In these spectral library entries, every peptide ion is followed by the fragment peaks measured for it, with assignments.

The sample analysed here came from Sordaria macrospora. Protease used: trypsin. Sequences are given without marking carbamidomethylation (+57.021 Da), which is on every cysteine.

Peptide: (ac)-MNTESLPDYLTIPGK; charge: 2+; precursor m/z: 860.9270
120.079 2
129.102 4 y1-H2O
130.086 2 y1-NH3
136.075 2 immonium Y
146.063 5 a1
147.113 8 y1
155.081 2 PG internal
171.076 2
173.092 2
174.058 10 b1
186.123 3 y2-H2O
188.103 5 NT-CO internal
198.087 12 NT-H2O internal
204.134 13 y2
213.087 5 PD internal
216.098 6 NT internal
231.097 2 TE internal
283.176 4 y3-H2O
288.101 11 b2
300.119 7
301.186 100 y3
327.130 4
343.142 4
360.191 2
361.154 4 a3
371.138 25 b3-H2O
376.149 11 PDY internal
389.148 22 b3
396.152 4
414.163 7
414.269 9 y4
432.173 2 NTES internal
461.238 5
489.233 10 LPDY internal
500.180 21 b4-H2O
501.168 2 b4-NH3
515.319 6 y5
518.191 10 b4
544.274 2
558.255 2
569.202 21
570.186 6
572.271 36
587.214 31 b5-H2O
590.283 12 PDYLT internal
605.222 7 b5
628.398 2 y6
657.356 3
675.368 3
682.280 3
685.354 28
689.255 2
700.295 11 b6-H2O
703.363 10 PDYLTI internal
754.376 6
772.385 4
791.463 4 y7
828.885 9
867.459 4
1003.544 40 y9
1004.531 2
1116.639 6
1203.667 12 y11
1332.692 4 y12
Reliability: 99%

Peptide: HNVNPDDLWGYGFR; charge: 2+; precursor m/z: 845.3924
126.459 1
126.479 2
126.499 1
155.093 1
175.119 5 y1
186.123 7 NV-CO internal
190.061 1
207.088 14
214.118 7 NV internal
224.114 5 a2
234.098 3 b2-H2O
235.082 15 b2-NH3
252.109 68 b2
323.181 2 a3
328.114 1 PDD internal
328.160 3 NVN internal
333.166 33 b3-H2O
334.149 3 b3-NH3
351.176 17 b3
379.207 4 y3
403.171 2
420.198 3
437.224 5 a4
441.196 1 PDDL internal
448.194 8 b4-NH3
465.221 22 b4
542.272 3 y4
599.292 15 y5
613.280 2 y10^2+
677.296 1 b6
768.348 1 y6-NH3
775.297 1 b7-NH3
785.372 12 y6
792.325 6 b7
827.877 1
828.358 2
836.381 4 p-H2O^2+
836.881 11 p-NH3^2+
898.458 37 y7
905.411 2 b8
1013.482 29 y8
1091.470 1
1111.462 2
1128.500 6 y9
1207.537 2 y10-H2O
1208.507 1
1225.564 100 y10
1321.586 1 y11-H2O
1322.552 10
1339.603 66 y11
1340.586 2
1350.565 5
1412.161 1
1438.674 66 y12
1439.648 3
1449.640 1
1535.664 6
1552.722 37 y13
1553.693 2
1563.687 24
Reliability: 99%

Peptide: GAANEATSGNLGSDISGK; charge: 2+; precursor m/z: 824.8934
129.066 8 b2
129.102 4 y1-H2O
147.113 3 y1
155.082 7
186.087 13 AN internal
200.103 9 b3
204.135 14 y2
216.098 2 NE-CO internal
226.082 3 NE-H2O internal
244.093 13 NE internal
269.125 8
283.140 2
291.166 44 y3
297.120 8 b4-NH3
298.104 2
311.135 2
314.146 9 b4
315.129 17 ANE internal
341.148 3
355.124 9
381.139 5
386.168 3 AANE internal
395.156 3
398.167 13
404.250 18 y4
408.149 6
425.180 3 b5-H2O
426.163 24 b5-NH3
443.189 14 b5
452.179 3
469.202 9
479.188 5
497.201 12 b6-NH3
514.224 8 b6
519.276 13 y5
527.217 2
544.261 2
552.237 3
580.234 9
597.259 3 b7-H2O
598.244 6 b7-NH3
606.309 14 y6
614.240 2
615.272 6 b7
663.331 51 y7
684.294 3 b8-H2O
776.412 20 y8
815.881 2 p-H2O^2+
816.369 3
890.460 19 y9
930.466 3
947.477 55 y10
969.414 3
986.450 4 b11
989.985 2
1016.499 3 y11-H2O
1034.512 85 y11
1117.544 8 y12-H2O
1135.558 100 y12
1188.578 11 y13-H2O
1206.595 70 y13
1317.624 5 y14-H2O
1335.654 21
1449.641 3
Reliability: 99%

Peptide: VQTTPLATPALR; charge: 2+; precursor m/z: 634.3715
101.070 1 immonium Q
117.102 11
120.081 2
129.102 1
136.075 4
159.076 2
175.120 3 y1
183.149 3 PL-CO internal
185.091 7
194.081 2
211.107 13 b2-NH3
211.143 2 PL internal
228.134 31 b2
230.113 2 QT internal
258.144 5
282.180 1 PLA internal
283.143 1
311.170 6 b3-H2O
313.151 1
329.182 5 b3
341.143 2
367.198 1
394.208 2
395.191 1
412.218 8 b4-H2O
419.760 8 y8^2+
439.263 3 y4-NH3
456.290 7 y4
470.284 1 y9^2+
485.308 4
502.797 4
557.341 6 y5
616.357 2
617.312 1
628.376 11 y6
700.394 6
741.460 5 y7
767.439 1
794.474 1
821.481 2 y8-NH3
838.513 100 y8
863.463 5
895.535 2
921.524 1
939.563 14 y9
996.578 3
1004.573 1
1010.533 3
1040.607 43 y10
1041.596 3
1151.633 1 y11-NH3
Reliability: 99%